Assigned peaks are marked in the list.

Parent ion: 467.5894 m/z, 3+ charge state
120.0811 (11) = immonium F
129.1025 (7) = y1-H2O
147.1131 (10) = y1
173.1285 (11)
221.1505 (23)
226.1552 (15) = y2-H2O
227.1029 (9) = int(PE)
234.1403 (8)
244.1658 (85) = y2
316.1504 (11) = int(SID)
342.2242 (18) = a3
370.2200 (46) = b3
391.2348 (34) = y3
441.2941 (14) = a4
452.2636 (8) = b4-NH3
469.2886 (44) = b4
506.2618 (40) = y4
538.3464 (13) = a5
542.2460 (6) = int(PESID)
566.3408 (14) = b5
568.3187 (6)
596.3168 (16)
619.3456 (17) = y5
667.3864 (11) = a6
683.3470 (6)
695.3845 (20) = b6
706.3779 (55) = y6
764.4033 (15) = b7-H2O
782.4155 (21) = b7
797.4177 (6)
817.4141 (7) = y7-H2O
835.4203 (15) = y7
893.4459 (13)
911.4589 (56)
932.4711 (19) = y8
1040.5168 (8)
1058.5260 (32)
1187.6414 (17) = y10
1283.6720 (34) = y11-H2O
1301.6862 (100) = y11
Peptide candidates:
- VNRVPESIDFPK (almost certain)
PTMs: none
Molecular formula: C63H101N17O19
Calculated monoisotopic mass: 1399.7460 Da
Precursor error: +0.3 ppm
Backbone bonds with an ion: 11 of 11
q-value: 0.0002
Protein: Isoleucine--tRNA ligase, cytoplasmic (LOC113503469, A0A7E5WKN8)
Species: Trichoplusia ni
Observed mass: 1399.746 Da
Stretches of unproven order: none

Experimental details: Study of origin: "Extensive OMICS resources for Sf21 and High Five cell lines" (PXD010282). Species listed for the study: Spodoptera frugiperda and Trichoplusia ni. Sample conditions: strain: High Five; material: cells; extract: tryptic peptides, high pH reversed-phase prefractionated; method: MaxQuant Andromeda peak list, HCD FTMS. Protease: trypsin. The peak lists were processed by MaxQuant, which moves fragments of known charge to their 1+ m/z.